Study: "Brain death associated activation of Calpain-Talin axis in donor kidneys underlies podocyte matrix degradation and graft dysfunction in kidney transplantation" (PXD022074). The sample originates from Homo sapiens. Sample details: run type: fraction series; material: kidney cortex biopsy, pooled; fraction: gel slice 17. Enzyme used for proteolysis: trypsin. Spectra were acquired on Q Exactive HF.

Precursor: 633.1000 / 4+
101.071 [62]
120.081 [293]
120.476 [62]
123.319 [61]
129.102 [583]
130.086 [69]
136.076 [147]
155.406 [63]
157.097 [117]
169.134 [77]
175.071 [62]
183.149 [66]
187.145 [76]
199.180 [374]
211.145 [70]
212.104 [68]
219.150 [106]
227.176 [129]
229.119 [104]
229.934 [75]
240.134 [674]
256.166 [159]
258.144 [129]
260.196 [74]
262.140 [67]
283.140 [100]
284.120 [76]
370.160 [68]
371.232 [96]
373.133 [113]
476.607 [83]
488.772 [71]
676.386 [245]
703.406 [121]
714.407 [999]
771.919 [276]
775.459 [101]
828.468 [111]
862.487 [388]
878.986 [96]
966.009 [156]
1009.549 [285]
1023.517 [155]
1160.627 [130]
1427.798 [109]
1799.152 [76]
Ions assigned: 703.406 is y6; 1427.798 is y13; 714.407 is y13^2+; 476.607 is y13^3+; 771.919 is y14^2+ +D; 828.468 is y15^2+ +I; 878.986 is y16^2+ +T; 966.009 is y18^2+ +SS; 1023.517 is y19^2+ +D; 258.144 is b3 +GSL; 371.232 is b4 +L; 129.102 is y1-H2O; 130.086 is y1-NH3; 240.134 is b3-H2O; 175.071 is internal SS; 199.180 is internal LL-CO; 227.176 is internal LL; 229.119 is internal ID
Assignment: GSLLIDSSTIDPAVSKELAKEVEK
Confidence: 90%
Other candidates: none in contention
Matched intensity: 57%; Bonds covered: 9 of 23; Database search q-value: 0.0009; Organism: Homo sapiens